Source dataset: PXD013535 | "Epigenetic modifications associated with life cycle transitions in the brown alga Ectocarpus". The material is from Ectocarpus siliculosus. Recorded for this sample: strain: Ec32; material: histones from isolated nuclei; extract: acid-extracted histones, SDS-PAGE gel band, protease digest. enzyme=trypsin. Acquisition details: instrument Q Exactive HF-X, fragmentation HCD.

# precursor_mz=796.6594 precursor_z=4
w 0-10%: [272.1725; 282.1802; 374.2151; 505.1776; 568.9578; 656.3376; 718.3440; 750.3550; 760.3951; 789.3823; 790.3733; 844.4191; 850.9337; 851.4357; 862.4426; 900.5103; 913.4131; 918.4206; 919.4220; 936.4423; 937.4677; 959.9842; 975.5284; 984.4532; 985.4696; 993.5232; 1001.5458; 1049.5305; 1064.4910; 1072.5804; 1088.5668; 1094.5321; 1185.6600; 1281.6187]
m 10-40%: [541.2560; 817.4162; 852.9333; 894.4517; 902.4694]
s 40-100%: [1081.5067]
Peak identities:
mz,ion
374.2151,y3 +AQR
750.3550,y6 +FND
913.4131,y7 +Y
984.4532,y8 +A
1081.5067,y9 +P
541.2560,y9(2+)
1281.6187,y11 +TV
718.3440,b6
789.3823,b7 +A
936.4423,b8 +F
1049.5305,b9 +L
760.3951,b14(2+)
817.4162,b15(2+) +N
852.9333,b16(2+) +A
568.9578,b16(3+)
902.4694,b17(2+) +V
937.4677,b26(3+)
1064.4910,y9-NH3
919.4220,b8-NH3
844.4191,b16-NH3(2+)
993.5232,b19-H2O(2+)
Putative peptide: M(ox)KEIAEAFLGKDVANAVVTVPAYFNDAQR
Reliability: secure, 99%
Molecular formula: C142H223N37O44S | Monoisotopic mass: 3182.6070 Da | Share of listed intensity explained: 70% | Protein: Molecular chaperones GRP78/BiP/KAR2, HSP70 superfamily (HSP, D7FQC8) | Location: 154-182 | Protein's organism: Ectocarpus siliculosus | Measured neutral mass: 3182.608 Da | Order taken from the database: M1-E6, G10-A14, T19-V20, F24-D26, A27-R29